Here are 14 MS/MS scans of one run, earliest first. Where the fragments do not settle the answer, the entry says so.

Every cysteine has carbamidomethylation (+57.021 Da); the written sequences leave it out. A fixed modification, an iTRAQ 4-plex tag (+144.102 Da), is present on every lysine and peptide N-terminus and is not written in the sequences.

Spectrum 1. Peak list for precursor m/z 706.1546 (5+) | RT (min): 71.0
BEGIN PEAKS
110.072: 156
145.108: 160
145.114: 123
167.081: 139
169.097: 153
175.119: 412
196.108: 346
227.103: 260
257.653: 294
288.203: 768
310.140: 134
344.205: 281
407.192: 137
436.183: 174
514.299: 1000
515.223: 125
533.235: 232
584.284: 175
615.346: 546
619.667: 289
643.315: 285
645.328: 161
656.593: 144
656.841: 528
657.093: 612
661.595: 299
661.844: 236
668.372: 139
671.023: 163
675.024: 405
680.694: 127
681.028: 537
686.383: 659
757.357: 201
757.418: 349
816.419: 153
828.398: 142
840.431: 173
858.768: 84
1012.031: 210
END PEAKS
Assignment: AQPSDNAPEKGNKSPSPPPDGS[Phospho]PAATPEIR at M+2 (50%); else AQPSDNAPEKGNKS[Phospho]PSPPPDGSPAATPEIR at M+2 (15%); else AQPSDNAPEKGNKSPS[Phospho]PPPDGSPAATPEIR at M+2 (15%); else AQPSDNAPEKGN[Deamidated]KSPSPPPDGS[Phospho]PAATPEIR at M+1 (5%)
Neutral mass: 3525.737 Da (M+2 peak)
Identified fragments (best match): {"175.119": "y1", "288.203": "y2", "514.299": "y4", "257.653": "y4²⁺", "615.346": "y5", "686.383": "y6", "757.418": "y7", "344.205": "b2", "643.315": "b5", "757.357": "b6", "828.398": "b7", "619.667": "b14³⁺", "681.028": "b16³⁺", "816.419": "b20³⁺", "668.372": "y6-H2O", "645.328": "y13-H3PO4²⁺", "1012.031": "b16-H2O²⁺", "169.097": "AP internal", "227.103": "PE internal", "310.140": "PPD internal", "407.192": "PPPD internal", "145.108": "whole tag"}

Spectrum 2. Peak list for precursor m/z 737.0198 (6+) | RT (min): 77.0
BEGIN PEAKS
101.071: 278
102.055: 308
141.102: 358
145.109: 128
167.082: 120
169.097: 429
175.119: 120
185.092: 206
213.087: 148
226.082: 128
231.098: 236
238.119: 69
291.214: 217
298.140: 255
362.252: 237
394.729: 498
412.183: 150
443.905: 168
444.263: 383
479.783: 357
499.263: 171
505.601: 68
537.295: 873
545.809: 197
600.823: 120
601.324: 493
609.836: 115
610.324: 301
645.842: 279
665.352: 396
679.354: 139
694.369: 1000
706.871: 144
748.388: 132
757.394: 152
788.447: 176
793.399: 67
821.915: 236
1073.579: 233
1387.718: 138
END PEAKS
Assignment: GKQADVADQQTTELPAEN[Deamidated]GETENQSPAS[Phospho]EEEKEAK at M+1 (50%); else GKQADVADQQTTELPAENGETENQSPAS[Phospho]EEEKEAK at M+2 (25%); else GKQADVADQQTTELPAENGETEN[Deamidated]QSPAS[Phospho]EEEKEAK at M+1 (10%)
Neutral mass: 4416.075 Da (M+1 peak)
Identified fragments (best match): {"291.214": "y1", "362.252": "y2", "788.447": "b5", "394.729": "b5²⁺", "444.263": "b6²⁺", "479.783": "b7²⁺", "1073.579": "b8", "537.295": "b8²⁺", "601.324": "b9²⁺", "665.352": "b10²⁺", "610.324": "y8-H3PO4²⁺", "645.842": "y9-H3PO4²⁺", "1387.718": "y10-H3PO4", "694.369": "y10-H3PO4²⁺", "706.871": "b11-H2O²⁺", "757.394": "b12-H2O²⁺", "821.915": "b13-H2O²⁺", "141.102": "PA-CO internal", "167.082": "SP-H2O internal", "169.097": "PA internal", "185.092": "SP internal", "213.087": "TE-H2O internal", "231.098": "TE internal", "298.140": "PAE internal", "101.071": "Q immonium", "102.055": "E immonium", "145.109": "whole tag"}

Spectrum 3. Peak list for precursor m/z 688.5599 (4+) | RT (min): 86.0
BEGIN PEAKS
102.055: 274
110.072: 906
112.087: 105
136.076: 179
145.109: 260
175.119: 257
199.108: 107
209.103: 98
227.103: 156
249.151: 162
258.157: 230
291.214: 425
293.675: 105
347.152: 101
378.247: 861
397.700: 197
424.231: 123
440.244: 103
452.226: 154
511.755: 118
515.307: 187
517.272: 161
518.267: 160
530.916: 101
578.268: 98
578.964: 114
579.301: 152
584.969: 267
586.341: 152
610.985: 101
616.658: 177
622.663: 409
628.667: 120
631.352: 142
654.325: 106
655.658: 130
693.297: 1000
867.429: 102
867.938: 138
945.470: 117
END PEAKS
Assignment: GSYGS[Phospho]DPEEEEYRQQLAAHSK at M+2 (80%)
Neutral mass: 2750.210 Da (M+2 peak)
Identified fragments: {"291.214": "y1", "378.247": "y2", "515.307": "y3", "258.157": "y3²⁺", "586.341": "y4", "293.675": "y4²⁺", "452.226": "b3", "249.151": "y3-H2O²⁺", "578.268": "b5-H3PO4", "693.297": "b6-H3PO4", "424.231": "a3", "199.108": "PE-CO internal", "209.103": "AH internal", "227.103": "PE internal", "102.055": "E immonium", "110.072": "H immonium", "112.087": "R-NH3 immonium", "136.076": "Y immonium", "145.109": "whole tag"}

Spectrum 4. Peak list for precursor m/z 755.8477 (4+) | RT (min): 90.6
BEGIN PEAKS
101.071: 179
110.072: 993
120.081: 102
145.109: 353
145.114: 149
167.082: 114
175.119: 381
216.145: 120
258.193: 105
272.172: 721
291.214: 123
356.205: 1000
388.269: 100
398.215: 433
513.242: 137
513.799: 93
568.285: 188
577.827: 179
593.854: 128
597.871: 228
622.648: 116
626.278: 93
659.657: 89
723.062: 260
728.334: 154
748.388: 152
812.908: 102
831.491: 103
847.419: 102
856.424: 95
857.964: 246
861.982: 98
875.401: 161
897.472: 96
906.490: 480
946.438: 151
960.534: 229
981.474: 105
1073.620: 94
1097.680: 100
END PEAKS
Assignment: IFYGEKQPEDESHQAFS[Phospho]QN[Deamidated]GSPR (65%); else IFYGEKQPEDESHQAFS[Phospho]Q[Deamidated]NGSPR (20%)
Neutral mass: 3019.362 Da
Identified fragments (best match): {"175.119": "y1", "272.172": "y2", "258.193": "b1", "513.799": "b6²⁺", "577.827": "b7²⁺", "748.388": "b10²⁺", "812.908": "b11²⁺", "856.424": "b12²⁺", "659.657": "b14³⁺", "398.215": "y4-H2O", "513.242": "y5-H2O", "728.334": "y7-H3PO4", "875.401": "y8-H3PO4", "946.438": "y9-H3PO4", "847.419": "b12-H2O²⁺", "101.071": "Q immonium", "110.072": "H immonium", "120.081": "F immonium", "145.109": "whole tag"}

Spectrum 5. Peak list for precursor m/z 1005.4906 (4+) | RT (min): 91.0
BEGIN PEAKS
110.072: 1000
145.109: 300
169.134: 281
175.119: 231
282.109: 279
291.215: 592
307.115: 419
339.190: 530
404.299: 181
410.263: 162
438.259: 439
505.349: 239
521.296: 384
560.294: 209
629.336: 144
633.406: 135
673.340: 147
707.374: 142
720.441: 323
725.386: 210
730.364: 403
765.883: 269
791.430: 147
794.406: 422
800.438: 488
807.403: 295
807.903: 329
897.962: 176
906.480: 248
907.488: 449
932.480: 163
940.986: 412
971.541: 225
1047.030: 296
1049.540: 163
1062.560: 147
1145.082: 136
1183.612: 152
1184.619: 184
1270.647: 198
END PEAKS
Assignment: GHVTWSLHGPENATPVPDS[Phospho]PDGKSPDNHSQTLK at M+1 (75%); else GHVTWSLHGPENAT[Phospho]PVPDSPDGKSPDNHSQTLK at M+1 (20%)
Neutral mass: 4017.933 Da (M+1 peak)
Identified fragments (best match): {"291.215": "y1", "404.299": "y2", "505.349": "y3", "633.406": "y4", "720.441": "y5", "971.541": "y7", "1183.612": "y9", "1270.647": "y10", "800.438": "y12²⁺", "906.480": "y14²⁺", "339.190": "b2", "438.259": "b3", "725.386": "b5", "1062.560": "b8", "560.294": "b9²⁺", "673.340": "b11²⁺", "730.364": "b12²⁺", "765.883": "b13²⁺", "791.430": "y12-H2O²⁺", "897.962": "y14-NH3²⁺", "940.986": "y15-H3PO4²⁺", "1047.030": "y17-H3PO4²⁺", "1145.082": "y19-H3PO4²⁺", "521.296": "b4-H2O", "707.374": "b5-H2O", "794.406": "b6-H2O", "907.488": "b7-H2O", "807.403": "b14-H2O²⁺", "410.263": "a3", "629.336": "PDGKS internal", "110.072": "H immonium", "145.109": "whole tag", "807.903": "b14-H2O²⁺ isotope", "1184.619": "y9 isotope"}

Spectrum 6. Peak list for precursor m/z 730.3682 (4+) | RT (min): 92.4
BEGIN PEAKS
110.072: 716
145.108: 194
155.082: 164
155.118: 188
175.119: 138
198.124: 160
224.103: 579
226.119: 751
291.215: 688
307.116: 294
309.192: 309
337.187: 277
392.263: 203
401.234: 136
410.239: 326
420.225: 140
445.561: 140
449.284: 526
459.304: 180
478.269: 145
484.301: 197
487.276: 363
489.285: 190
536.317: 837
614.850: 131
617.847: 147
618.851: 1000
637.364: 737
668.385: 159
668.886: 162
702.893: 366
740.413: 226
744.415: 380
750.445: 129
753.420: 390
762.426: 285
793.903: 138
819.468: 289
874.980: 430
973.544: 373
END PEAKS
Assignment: DKRPLS[Phospho]GPDVSTPQPGS[Phospho]LTSGTK at M+1 (98%)
Modifications: phosphorylation on S6 and phosphorylation on S17; Molecular formula: C110[13C]9H203N32[15N]3O45P2; Monoisotopic mass: 2916.4361 Da; Share of listed intensity explained: 62%; Bond coverage: 7 of 22; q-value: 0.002; Neutral mass: 2917.444 Da (M+1 peak)
Identified fragments: {"291.215": "y1", "392.263": "y2", "449.284": "y3", "536.317": "y4", "637.364": "y5", "750.445": "y6", "445.561": "b9³⁺", "819.468": "y7-H3PO4", "410.239": "y7-H3PO4²⁺", "973.544": "y9-H3PO4", "487.276": "y9-H3PO4²⁺", "484.301": "b6-H3PO4²⁺", "618.851": "b9-H3PO4²⁺", "668.385": "b10-H3PO4²⁺", "762.426": "b12-H3PO4²⁺", "874.980": "b14-H3PO4²⁺", "155.082": "GP internal", "198.124": "PQ-CO internal", "226.119": "PQ internal", "145.108": "whole tag", "668.886": "b10-H3PO4²⁺ isotope"}

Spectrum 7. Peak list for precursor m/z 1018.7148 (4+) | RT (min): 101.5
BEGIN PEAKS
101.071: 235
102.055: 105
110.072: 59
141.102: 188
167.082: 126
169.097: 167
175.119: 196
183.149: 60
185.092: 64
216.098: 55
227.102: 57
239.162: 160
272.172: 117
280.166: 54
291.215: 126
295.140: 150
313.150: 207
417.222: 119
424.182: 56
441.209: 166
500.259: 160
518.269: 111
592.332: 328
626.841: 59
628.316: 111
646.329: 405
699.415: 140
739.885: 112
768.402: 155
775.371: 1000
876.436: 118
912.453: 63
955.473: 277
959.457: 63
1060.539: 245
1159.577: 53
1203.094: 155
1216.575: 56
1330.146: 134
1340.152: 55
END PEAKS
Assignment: ANSTQEPSQQPASSGAS[Phospho]PLSASEGPES[Phospho]PGSSRPSVAGLR at M+2 (55%); else ANSTQEPSQQPAS[Phospho]SGASPLSASEGPES[Phospho]PGSSRPSVAGLR at M+2 (15%); else ANSTQEPSQQPASS[Phospho]GASPLSASEGPES[Phospho]PGSSRPSVAGLR at M+2 (15%)
Neutral mass: 4070.830 Da (M+2 peak)
Identified fragments (best match): {"175.119": "y1", "699.415": "y7", "592.332": "y12²⁺", "417.222": "b3", "518.269": "b4", "646.329": "b5", "775.371": "b6", "959.457": "b8", "626.841": "y13-H3PO4²⁺", "739.885": "y15-H3PO4²⁺", "768.402": "y16-H3PO4²⁺", "876.436": "y18-H3PO4²⁺", "955.473": "y20-H3PO4²⁺", "1060.539": "y22-H3PO4²⁺", "500.259": "b4-H2O", "628.316": "b5-H2O", "141.102": "PA-CO internal", "167.082": "PS-H2O internal", "169.097": "PA internal", "185.092": "PS internal", "216.098": "SQ internal", "227.102": "EP internal", "295.140": "PSQ-H2O internal", "313.150": "PSQ internal", "441.209": "PSQQ internal", "101.071": "Q immonium", "102.055": "E immonium"}

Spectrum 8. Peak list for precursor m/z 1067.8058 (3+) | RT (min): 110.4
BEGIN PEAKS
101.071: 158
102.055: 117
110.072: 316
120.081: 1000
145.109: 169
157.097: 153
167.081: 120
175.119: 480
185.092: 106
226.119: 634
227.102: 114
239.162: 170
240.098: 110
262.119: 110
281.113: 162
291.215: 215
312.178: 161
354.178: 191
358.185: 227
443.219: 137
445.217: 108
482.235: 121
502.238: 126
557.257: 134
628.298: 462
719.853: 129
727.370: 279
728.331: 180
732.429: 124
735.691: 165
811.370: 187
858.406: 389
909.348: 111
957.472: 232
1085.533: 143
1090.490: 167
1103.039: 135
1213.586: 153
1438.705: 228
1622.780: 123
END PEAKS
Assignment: SGS[Phospho]SGPETFNVGSM[Oxidation]PSPQQQVMVGQMHR at M+1 (60%); else SGSS[Phospho]GPETFNVGSM[Oxidation]PSPQQQVMVGQMHR at M+1 (20%); else S[Phospho]GSSGPETFNVGSM[Oxidation]PSPQQQVMVGQMHR at M+1 (20%)
Neutral mass: 3200.396 Da (M+1 peak)
Identified fragments (best match): {"175.119": "y1", "312.178": "y2", "443.219": "y3", "628.298": "y5", "727.370": "y6", "858.406": "y7", "957.472": "y8", "1085.533": "y9", "1213.586": "y10", "1438.705": "y12", "719.853": "y12²⁺", "1622.780": "y14", "358.185": "b3-H3PO4", "445.217": "b4-H3PO4", "502.238": "b5-H3PO4", "728.331": "b7-H3PO4", "909.348": "b8-H2O", "1090.490": "b10-H3PO4", "157.097": "VG internal", "167.081": "PS-H2O internal", "185.092": "PS internal", "226.119": "PQ internal", "227.102": "PE internal", "262.119": "FN internal", "354.178": "PQQ internal", "482.235": "PQQQ internal", "101.071": "Q immonium", "102.055": "E immonium", "110.072": "H immonium", "120.081": "F immonium", "145.109": "whole tag"}

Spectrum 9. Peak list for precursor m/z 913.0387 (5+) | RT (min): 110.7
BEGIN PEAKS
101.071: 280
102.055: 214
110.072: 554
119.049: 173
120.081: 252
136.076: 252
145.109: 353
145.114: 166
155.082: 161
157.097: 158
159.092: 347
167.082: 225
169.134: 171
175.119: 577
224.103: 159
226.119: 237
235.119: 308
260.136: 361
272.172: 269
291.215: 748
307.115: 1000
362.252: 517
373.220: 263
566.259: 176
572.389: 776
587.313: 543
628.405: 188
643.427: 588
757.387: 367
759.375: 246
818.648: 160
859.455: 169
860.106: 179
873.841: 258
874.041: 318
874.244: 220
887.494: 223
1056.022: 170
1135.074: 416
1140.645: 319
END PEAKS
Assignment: DLWAS[Phospho]KSDNEETLGRPAQPPNAGESPHS[Phospho]PGVEDAPIAK at M+1 (30%); else DLWAS[Phospho]KSDNEETLGRPAQPPNAGES[Phospho]PHSPGVEDAPIAK at M+1 (25%); else DLWASKS[Phospho]DNEETLGRPAQPPNAGESPHS[Phospho]PGVEDAPIAK at M+1 (15%); else DLWASKS[Phospho]DNEETLGRPAQPPNAGES[Phospho]PHSPGVEDAPIAK at M+1 (10%)
Neutral mass: 4560.157 Da (M+1 peak)
Identified fragments (best match): {"291.215": "y1", "362.252": "y2", "572.389": "y4", "643.427": "y5", "887.494": "y7", "1140.645": "y10", "260.136": "b1", "373.220": "b2", "587.313": "b8-H3PO4²⁺", "1135.074": "b18-H3PO4²⁺", "155.082": "PG internal", "157.097": "GV internal", "226.119": "QP internal", "235.119": "PH internal", "566.259": "PPNAGE internal", "101.071": "Q immonium", "102.055": "E immonium", "110.072": "H immonium", "159.092": "W immonium", "145.109": "whole tag"}

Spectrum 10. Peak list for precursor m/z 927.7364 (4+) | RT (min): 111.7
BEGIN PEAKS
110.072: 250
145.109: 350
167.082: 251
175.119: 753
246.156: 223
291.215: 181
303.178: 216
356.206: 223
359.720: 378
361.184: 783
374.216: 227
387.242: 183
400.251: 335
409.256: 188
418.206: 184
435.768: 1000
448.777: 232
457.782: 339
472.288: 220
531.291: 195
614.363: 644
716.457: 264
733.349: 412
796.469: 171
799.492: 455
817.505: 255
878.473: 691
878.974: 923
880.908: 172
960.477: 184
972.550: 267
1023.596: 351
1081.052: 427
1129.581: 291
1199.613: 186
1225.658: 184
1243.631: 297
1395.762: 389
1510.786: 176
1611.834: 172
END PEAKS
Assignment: AKVETPPLSAS[Phospho]PPQQRPPGPGTGDSAQTLPSLR at M+2 (20%); else AKVETPPLS[Phospho]ASPPQQ[Deamidated]RPPGPGTGDSAQTLPSLR at M+1 (15%); else AKVETPPLS[Phospho]ASPPQ[Deamidated]QRPPGPGTGDSAQTLPSLR at M+1 (15%); else AKVETPPLS[Phospho]ASPPQQRPPGPGTGDSAQTLPSLR at M+2 (10%)
Neutral mass: 3706.916 Da (M+2 peak)
Identified fragments (best match): {"175.119": "y1", "472.288": "y4", "972.550": "y9", "716.457": "b4", "817.505": "b5", "409.256": "b5²⁺", "457.782": "b6²⁺", "796.469": "y7-H2O", "799.492": "b5-H2O", "400.251": "b5-H2O²⁺", "448.777": "b6-H2O²⁺", "145.109": "whole tag"}

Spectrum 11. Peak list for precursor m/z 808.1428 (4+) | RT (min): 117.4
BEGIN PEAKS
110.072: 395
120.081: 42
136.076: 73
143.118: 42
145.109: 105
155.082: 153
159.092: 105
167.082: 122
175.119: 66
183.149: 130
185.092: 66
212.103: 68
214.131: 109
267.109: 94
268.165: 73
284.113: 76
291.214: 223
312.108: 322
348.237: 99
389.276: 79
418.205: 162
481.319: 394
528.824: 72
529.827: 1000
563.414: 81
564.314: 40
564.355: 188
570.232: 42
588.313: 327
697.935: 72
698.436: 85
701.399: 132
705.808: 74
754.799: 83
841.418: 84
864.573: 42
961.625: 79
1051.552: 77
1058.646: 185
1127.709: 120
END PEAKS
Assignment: S[Phospho]PGSGSQSSGWHEVEPGLPS[Phospho]PSTLKK at M+1 (85%)
Modifications: phosphorylation on S1 and phosphorylation on S20; Molecular formula: C126[13C]9H216N35[15N]3O49P2; Monoisotopic mass: 3227.5267 Da; Share of listed intensity explained: 52%; Bond coverage: 7 of 25; Neutral mass: 3228.542 Da (M+1 peak)
Identified fragments: {"291.214": "y1", "563.414": "y2", "389.276": "y4²⁺", "864.573": "y5", "961.625": "y6", "481.319": "y6²⁺", "312.108": "b1", "754.799": "b13²⁺", "1127.709": "y8-H3PO4", "564.355": "y8-H3PO4²⁺", "697.935": "y11-H3PO4²⁺", "705.808": "b13-H3PO4²⁺", "284.113": "a1", "155.082": "PG internal", "167.082": "PS-H2O internal", "185.092": "PS internal", "267.109": "HE internal", "268.165": "PGL internal", "110.072": "H immonium", "159.092": "W immonium", "145.109": "whole tag", "698.436": "y11-H3PO4²⁺ isotope"}

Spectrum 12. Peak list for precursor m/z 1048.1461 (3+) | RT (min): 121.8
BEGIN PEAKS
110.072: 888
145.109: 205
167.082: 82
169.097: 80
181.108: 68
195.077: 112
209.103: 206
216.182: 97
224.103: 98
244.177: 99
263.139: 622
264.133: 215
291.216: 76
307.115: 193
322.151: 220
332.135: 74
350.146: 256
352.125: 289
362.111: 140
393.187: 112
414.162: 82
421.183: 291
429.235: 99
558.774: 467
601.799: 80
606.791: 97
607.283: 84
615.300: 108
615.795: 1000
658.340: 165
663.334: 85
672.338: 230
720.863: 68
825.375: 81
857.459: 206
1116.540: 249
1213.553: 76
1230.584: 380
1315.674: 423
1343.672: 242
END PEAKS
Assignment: VVGGREN[Deamidated]GSDNLPPSPGSGDQT[Phospho]LPDHAPF (65%)
Neutral mass: 3141.416 Da
Identified fragments: {"263.139": "y2", "244.177": "b1", "857.459": "b7", "429.235": "b7²⁺", "1116.540": "b10", "558.774": "b10²⁺", "1230.584": "b11", "615.795": "b11²⁺", "1343.672": "b12", "672.338": "b12²⁺", "720.863": "b13²⁺", "1213.553": "b11-NH3", "606.791": "b11-H2O²⁺", "607.283": "b11-NH3²⁺", "663.334": "b12-H2O²⁺", "216.182": "a1", "1315.674": "a12", "169.097": "AP internal", "181.108": "HA-CO internal", "209.103": "HA internal", "350.146": "PDH internal", "414.162": "PGSGD internal", "421.183": "PDHA internal", "110.072": "H immonium", "145.109": "whole tag"}

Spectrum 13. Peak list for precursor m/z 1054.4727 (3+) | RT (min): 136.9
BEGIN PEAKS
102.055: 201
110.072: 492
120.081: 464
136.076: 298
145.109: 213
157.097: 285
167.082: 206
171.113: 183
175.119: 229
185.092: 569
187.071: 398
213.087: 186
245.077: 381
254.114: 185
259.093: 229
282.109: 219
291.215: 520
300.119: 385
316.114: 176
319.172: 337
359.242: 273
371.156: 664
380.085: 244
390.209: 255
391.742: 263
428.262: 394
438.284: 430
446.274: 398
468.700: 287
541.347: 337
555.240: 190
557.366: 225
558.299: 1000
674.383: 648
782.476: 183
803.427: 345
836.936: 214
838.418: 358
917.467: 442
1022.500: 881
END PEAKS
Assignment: TISIDENMEPSPTGDFYPSPNS[Phospho]PAAGSR (90%)
Modifications: phosphorylation on S22; Molecular formula: C129[13C]3H202N34[15N]O51PS; Monoisotopic mass: 3160.3818 Da; Share of listed intensity explained: 68%; Bond coverage: 10 of 27; Neutral mass: 3160.396 Da
Identified fragments: {"175.119": "y1", "319.172": "y3", "390.209": "y4", "558.299": "y6", "468.700": "y9²⁺", "359.242": "b2", "446.274": "b3", "674.383": "b5", "803.427": "b6", "917.467": "b7", "838.418": "y9-H3PO4", "1022.500": "y11-H3PO4", "428.262": "b3-H2O", "541.347": "b4-H2O", "157.097": "PS-CO internal", "167.082": "PS-H2O internal", "185.092": "PS internal", "245.077": "DE internal", "371.156": "PTGD internal", "555.240": "PSPTGD internal", "102.055": "E immonium", "120.081": "F immonium", "136.076": "Y immonium", "145.109": "whole tag"}

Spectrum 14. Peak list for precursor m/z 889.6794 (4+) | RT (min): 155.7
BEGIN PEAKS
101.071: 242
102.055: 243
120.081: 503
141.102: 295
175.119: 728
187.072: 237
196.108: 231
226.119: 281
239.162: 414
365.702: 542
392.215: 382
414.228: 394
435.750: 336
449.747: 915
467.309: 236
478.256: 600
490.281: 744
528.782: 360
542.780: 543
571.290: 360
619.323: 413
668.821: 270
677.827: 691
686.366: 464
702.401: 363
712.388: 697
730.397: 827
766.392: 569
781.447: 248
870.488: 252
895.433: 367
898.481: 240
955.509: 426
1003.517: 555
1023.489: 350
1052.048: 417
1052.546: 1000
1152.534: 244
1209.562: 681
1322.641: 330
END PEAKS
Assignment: SRSPGTPAGEGSGS[Phospho]PPKWQIGEQEFEALMR at M+1 (90%); else SRSPGTPAGEGS[Phospho]GSPPKWQIGEQEFEALMR at M+1 (5%)
Modifications: phosphorylation on S14; Molecular formula: C145[13C]6H237N42[15N]2O51PS; Monoisotopic mass: 3553.6905 Da; Share of listed intensity explained: 85%; Bond coverage: 17 of 29; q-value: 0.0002; Neutral mass: 3554.688 Da (M+1 peak)
Identified fragments (best match): {"175.119": "y1", "490.281": "y4", "619.323": "y5", "766.392": "y6", "895.433": "y7", "1023.489": "y8", "1152.534": "y9", "1209.562": "y10", "1322.641": "y11", "1003.517": "y15²⁺", "1052.048": "y16²⁺", "730.397": "b6", "365.702": "b6²⁺", "414.228": "b7²⁺", "898.481": "b8", "449.747": "b8²⁺", "955.509": "b9", "478.256": "b9²⁺", "542.780": "b10²⁺", "571.290": "b11²⁺", "712.388": "b6-H2O", "677.827": "b14-H3PO4²⁺", "702.401": "a6", "870.488": "a8", "187.072": "GE internal", "226.119": "PAG internal", "467.309": "PPK internal", "781.447": "PPKWQ internal", "101.071": "Q immonium", "102.055": "E immonium", "120.081": "F immonium", "1052.546": "y16²⁺ isotope"}

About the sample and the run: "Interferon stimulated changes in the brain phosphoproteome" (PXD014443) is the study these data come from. The sample is from Mus musculus. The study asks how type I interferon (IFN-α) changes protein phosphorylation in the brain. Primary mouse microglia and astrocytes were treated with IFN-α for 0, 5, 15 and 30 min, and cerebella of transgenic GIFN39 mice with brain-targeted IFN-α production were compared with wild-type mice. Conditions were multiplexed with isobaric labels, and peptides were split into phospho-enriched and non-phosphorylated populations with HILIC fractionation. Conditions of this sample: material: primary astrocytes; extract: singly phosphorylated peptides; fraction: 2. Digestion enzyme: trypsin. Data acquired on Q Exactive.